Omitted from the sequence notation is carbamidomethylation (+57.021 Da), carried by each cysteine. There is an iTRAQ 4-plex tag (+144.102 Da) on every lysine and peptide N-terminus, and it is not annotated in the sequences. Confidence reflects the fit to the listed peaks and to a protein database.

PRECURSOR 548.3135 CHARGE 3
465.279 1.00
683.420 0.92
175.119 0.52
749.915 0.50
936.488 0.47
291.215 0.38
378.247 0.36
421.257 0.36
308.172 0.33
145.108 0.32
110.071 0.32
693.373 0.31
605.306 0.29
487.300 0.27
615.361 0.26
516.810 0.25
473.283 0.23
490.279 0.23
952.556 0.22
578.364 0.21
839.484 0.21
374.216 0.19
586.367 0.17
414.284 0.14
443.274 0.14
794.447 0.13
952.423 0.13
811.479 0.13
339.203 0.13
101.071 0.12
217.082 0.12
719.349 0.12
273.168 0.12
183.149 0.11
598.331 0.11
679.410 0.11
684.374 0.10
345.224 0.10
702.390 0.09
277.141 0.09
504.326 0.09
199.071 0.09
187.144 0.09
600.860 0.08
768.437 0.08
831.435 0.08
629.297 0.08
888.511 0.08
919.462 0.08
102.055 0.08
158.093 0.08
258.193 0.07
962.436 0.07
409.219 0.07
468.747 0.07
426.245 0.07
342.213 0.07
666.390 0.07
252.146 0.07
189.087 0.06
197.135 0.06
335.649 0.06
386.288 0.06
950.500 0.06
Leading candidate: LGVHRPPLWMHR - 99%
Modifications: only the fixed ones
Calculated monoisotopic mass: 1641.9160 Da
Error: +1.6 ppm
Bond coverage: 6 of 11
Source protein: Cylicin-2 (Cylc2, A0A571BEE2)
Explained peaks:
175.119 → y1
629.297 → y4
936.488 → y7
468.747 → y7^2
693.373 → y11^2
258.193 → b1
414.284 → b3
600.860 → b9^2
158.093 → y1-NH3
919.462 → y7-NH3
345.224 → b5-H2O^2
386.288 → a3
110.071 → H immonium
145.108 → cleaved tag

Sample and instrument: Sample organism: Mus musculus. Conditions of this sample: material: sperm; itraq mix: Cmtm4 knockout and wild type. The digestion used trypsin. The measurements were made on Q Exactive.